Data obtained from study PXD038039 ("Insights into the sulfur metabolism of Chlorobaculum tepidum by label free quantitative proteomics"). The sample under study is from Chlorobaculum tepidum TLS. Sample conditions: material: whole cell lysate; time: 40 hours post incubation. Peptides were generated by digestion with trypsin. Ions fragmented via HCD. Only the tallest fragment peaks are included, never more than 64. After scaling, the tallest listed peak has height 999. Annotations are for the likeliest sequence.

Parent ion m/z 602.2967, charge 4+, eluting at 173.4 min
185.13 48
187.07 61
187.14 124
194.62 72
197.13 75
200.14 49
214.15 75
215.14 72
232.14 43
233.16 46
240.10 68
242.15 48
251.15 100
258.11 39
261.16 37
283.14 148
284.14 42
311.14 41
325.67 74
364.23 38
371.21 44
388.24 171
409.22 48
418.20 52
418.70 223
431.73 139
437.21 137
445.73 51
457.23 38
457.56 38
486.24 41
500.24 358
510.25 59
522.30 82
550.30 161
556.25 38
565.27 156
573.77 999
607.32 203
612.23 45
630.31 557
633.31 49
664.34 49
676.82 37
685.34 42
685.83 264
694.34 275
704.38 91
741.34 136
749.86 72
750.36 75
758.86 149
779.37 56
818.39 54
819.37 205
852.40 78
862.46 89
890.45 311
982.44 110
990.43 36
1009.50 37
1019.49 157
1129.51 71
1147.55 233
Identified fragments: y3 +GRR 388.24, y3++ 194.62, y5++ +FD 325.67, y7++ +GE 418.70, y8++ +Y 500.24, y9++ +F 573.77, y10++ +I 630.31, y11++ +Q 694.34, y12++ +E 758.86, b2 +GE 187.07, b4 +LH 437.21, b5 +L 550.30, b6 +G 607.32, b7 +P 704.38, b8 +W 890.45, b8++ 445.73, b9 +E 1019.49, b9++ 510.25, b10 +Q 1147.55, y3-NH3 371.21, y4-NH3 486.24, y5-NH3 633.31, y7-H2O 818.39, y7-NH3 819.37, y8-NH3 982.44, y9-NH3 1129.51, y11-H2O++ 685.34, y11-NH3++ 685.83, y12-H2O++ 749.86, b10-H2O++ 565.27, a4 409.22, a5 522.30, a8 862.46, internal-QI-CO 214.15, internal-IF-CO 233.16, internal-EQ-H2O 240.10, internal-QI 242.15, internal-LH 251.15, internal-EQ 258.11, internal-IF 261.16, internal-FY-CO 283.14, internal-PW 284.14, internal-FY 311.14, internal-LHL 364.23, y12-H2O++ isotope 750.36
Match: GELHLGPWEQIFYGEFDGRR, probability 0.99
Modified residues: none | Calculated monoisotopic mass: 2405.1553 Da | Precursor error: +1.0 ppm | Explained intensity: 84% | Bond coverage: 13 of 19 | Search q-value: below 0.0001 | Neutral mass: 2405.158 Da